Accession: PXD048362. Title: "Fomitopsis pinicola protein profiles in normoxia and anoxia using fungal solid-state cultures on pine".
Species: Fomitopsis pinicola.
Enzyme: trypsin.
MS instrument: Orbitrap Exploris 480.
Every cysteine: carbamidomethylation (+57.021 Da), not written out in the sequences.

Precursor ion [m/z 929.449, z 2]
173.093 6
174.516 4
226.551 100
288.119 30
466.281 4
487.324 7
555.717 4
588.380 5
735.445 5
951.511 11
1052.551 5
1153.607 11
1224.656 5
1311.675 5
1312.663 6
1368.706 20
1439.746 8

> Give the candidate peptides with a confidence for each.
TADMAGSATTSEFTGAVIK [99%]

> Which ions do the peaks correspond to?
m/z 288.119: b3
m/z 1368.706: y14
m/z 951.511: y9
m/z 1153.607: y11
m/z 1439.746: y15
m/z 487.324: y5
m/z 173.093: b2
m/z 1224.656: y12
m/z 588.380: y6
m/z 1052.551: y10
m/z 1311.675: y13
m/z 735.445: y7

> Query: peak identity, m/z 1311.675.
Peak m/z 1311.675 -> y13: the last 13 residues (SATTSEFTGAVIK), charge 1+.

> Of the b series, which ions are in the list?
b2 and b3.